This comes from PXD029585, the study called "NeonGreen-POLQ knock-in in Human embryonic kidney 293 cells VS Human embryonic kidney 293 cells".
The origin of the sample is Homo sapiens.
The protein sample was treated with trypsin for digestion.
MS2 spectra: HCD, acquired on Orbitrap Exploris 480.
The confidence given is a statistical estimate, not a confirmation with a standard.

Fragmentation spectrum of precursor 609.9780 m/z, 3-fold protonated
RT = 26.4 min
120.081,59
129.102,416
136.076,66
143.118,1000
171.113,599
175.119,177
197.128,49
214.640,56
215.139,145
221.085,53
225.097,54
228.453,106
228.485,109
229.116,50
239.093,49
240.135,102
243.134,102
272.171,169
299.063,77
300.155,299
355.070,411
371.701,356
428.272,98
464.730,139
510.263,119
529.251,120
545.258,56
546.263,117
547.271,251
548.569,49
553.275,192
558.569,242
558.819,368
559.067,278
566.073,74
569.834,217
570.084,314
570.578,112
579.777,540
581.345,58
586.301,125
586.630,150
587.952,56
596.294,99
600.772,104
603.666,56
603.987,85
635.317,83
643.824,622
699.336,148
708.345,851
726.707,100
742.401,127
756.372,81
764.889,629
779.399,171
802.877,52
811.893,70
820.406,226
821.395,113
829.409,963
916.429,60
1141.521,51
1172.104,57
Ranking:
1. AVELEKTEADNAERPR (firm, 99%)
Monoisotopic mass: 1826.9123 Da
Precursor mass error: -0.0 ppm
Bond coverage: 12 of 15
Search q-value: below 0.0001
From protein: Homeobox protein Nkx-2.5 (NKX2-5, P52952)
Precursor neutral mass: 1826.912 Da
Peak identities:
175.119,y1 +R
272.171,y2 +P
428.272,y3 +R
214.640,y3 2+
742.401,y6 +NAE
371.701,y6 2+
464.730,y8 2+ +AD
529.251,y9 2+ +E
579.777,y10 2+ +T
643.824,y11 2+ +K
708.345,y12 2+ +E
764.889,y13 2+ +L
510.263,y13 3+
829.409,y14 2+ +E
553.275,y14 3+
586.301,y15 3+ +V
171.113,b2 +AV
300.155,b3 +E
1141.521,y10-NH3
635.317,y11-NH3 2+
699.336,y12-H2O 2+
756.372,y13-NH3 2+
820.406,y14-H2O 2+
143.118,a2
215.139,int. EL-CO
229.116,int. VE
243.134,int. EL
586.630,y15 3+ isotope